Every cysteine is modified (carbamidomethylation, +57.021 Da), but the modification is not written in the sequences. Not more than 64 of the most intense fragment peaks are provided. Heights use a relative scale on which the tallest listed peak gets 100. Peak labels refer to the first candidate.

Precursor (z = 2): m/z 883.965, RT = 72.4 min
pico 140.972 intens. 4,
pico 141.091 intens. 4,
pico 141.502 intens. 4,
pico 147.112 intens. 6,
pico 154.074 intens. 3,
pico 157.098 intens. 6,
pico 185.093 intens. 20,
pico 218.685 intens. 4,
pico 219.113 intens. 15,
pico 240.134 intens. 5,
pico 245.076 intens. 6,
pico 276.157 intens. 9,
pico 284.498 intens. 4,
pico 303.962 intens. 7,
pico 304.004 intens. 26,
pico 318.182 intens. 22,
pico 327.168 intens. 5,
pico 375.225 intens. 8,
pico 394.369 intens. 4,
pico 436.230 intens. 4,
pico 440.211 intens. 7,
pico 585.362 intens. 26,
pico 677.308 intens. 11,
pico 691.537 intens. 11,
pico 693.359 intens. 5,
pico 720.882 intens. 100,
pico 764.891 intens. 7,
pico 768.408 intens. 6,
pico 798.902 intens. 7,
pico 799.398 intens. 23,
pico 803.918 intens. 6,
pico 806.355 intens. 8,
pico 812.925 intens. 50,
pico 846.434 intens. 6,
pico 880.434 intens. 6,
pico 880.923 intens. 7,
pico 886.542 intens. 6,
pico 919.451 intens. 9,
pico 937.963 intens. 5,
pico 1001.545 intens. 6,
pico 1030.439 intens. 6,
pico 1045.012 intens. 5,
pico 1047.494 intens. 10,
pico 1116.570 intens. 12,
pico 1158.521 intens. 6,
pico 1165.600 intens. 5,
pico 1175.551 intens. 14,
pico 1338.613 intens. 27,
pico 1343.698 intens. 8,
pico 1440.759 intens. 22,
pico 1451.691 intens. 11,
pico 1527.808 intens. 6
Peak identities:
* 147.112 = y1
* 276.157 = y2
* 375.225 = y3
* 585.362 = y5
* 1001.545 = y9
* 1116.570 = y10
* 1343.698 = y13
* 1440.759 = y14
* 720.882 = y14^2
* 1527.808 = y15
* 812.925 = y16^2
* 240.134 = b3
* 327.168 = b4
* 803.918 = y16-H2O^2
* 157.098 = int. PS-CO
* 185.093 = int. PS
* 440.211 = int. PGGLD
Top candidate: AAPSPGGLDDSTLPLVEK
Confidence: confident
Mods: none
Formula: C77H127N19O28
Calculated mass: 1765.9098 Da
Cleavages seen: 10 of 17
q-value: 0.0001
Protein: ARVCF delta catenin family member (ARVCF, A0A3Q1LPQ8)
Location: 871-888
Precursor neutral mass: 1765.915 Da
Probable second peptide in the scan: FAVLYQQLEGEDQTK, 2+, precursor 884.94. Ions: b2 219.113, b3 318.182, y6 677.308, y7 806.355, y9 1047.494, y10 1175.551, y11 1338.613

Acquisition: The sample analysed here came from Bos taurus. Sample conditions: material: hypothalamic arcuate nucleus. Cleavage enzyme: trypsin. For these measurements the instrument was Q Exactive HF and fragmentation was done by HCD.